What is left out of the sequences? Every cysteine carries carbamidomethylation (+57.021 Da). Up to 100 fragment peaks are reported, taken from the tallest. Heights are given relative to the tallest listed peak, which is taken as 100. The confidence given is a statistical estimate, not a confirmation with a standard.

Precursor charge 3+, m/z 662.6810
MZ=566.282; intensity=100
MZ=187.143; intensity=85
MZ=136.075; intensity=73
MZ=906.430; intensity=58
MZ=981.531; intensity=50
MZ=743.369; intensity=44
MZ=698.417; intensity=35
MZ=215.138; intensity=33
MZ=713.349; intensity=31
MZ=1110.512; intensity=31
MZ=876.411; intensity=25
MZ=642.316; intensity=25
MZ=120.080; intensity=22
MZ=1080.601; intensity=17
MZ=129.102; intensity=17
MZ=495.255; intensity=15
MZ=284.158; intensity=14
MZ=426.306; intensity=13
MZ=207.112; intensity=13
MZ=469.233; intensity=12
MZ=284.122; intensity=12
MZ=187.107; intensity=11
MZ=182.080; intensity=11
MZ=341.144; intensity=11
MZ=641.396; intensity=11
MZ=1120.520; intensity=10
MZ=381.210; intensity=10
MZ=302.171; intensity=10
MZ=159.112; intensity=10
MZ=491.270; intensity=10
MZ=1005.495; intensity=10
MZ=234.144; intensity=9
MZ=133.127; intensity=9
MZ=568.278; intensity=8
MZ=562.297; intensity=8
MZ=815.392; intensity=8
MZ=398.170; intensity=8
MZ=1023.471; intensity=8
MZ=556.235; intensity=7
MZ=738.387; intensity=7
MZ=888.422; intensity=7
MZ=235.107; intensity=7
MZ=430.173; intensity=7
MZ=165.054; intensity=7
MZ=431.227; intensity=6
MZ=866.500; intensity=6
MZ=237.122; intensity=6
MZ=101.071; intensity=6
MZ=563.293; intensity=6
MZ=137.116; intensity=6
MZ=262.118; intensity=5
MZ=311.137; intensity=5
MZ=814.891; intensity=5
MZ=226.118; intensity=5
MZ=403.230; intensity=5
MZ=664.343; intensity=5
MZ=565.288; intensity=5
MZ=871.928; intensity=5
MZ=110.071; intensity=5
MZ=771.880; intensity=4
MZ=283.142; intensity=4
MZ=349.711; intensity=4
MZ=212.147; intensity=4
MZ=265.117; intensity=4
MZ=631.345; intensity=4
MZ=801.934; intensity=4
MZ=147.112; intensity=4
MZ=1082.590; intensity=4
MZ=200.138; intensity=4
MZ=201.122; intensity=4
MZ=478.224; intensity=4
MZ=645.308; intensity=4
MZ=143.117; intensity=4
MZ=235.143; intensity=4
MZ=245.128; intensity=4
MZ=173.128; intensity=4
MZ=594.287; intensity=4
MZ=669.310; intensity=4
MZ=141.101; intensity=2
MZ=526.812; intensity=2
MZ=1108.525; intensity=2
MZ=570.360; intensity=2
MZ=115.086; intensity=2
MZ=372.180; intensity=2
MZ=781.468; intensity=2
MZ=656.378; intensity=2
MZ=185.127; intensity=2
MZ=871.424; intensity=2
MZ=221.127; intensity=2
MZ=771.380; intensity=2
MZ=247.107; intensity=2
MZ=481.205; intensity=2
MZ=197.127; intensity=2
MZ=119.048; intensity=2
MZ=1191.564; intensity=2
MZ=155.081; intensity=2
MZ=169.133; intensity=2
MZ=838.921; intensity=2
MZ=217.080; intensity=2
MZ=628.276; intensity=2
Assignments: y1 147.112 | y2 234.144 | y3 381.210 | y4 495.255 | y5 642.316 | y6 743.369 | y7 906.430 | y8 1005.495 | y9 1120.520 | y10 1191.564 | b2 200.138 | b4 426.306 | b6 570.360 | b7 641.396 | b8 698.417 | b8(2+) 349.711 | b10 866.500 | b11 981.531 | b11(2+) 491.270 | b12 1080.601 | y1-H2O 129.102 | y4-NH3 478.224 | y7-H2O 888.422 | b14-NH3(2+) 664.343 | GP internal 155.081 | LS-CO internal 173.128 | AL internal 185.127 | LS internal 201.122 | FS-CO internal 207.112 | AGP internal 226.118 | FS internal 235.107 | YT-CO internal 237.122 | YT-H2O internal 247.107 | FN internal 262.118 | YT internal 265.117 | PAD internal 284.122 | GPAD internal 341.144 | immonium F 120.080 | immonium Y 136.075
Interpretation: KALLSGAGPADVYTFNFSK, probability 0.99
Modifications: none; Molecular formula: C92H140N22O27; Monoisotopic mass: 1985.0258 Da; Bonds covered: 15 of 18; Source protein: DNA repair protein XRCC4 (XRCC4, Q13426); Protein positions: 72-90; Protein's organism: Homo sapiens; Observed mass: 1985.021 Da

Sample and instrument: Material from Homo sapiens was analysed. Sample details: extract: whole proteome; method: triplex SILAC (light/medium/heavy), basic reversed-phase fractionation, Q Exactive; silac mix: light lenalidomide 1 uM, medium lenalidomide 10 uM, heavy DMSO; fraction: 20. Proteolytic enzyme: trypsin. For these spectra the fragmentation method was HCD.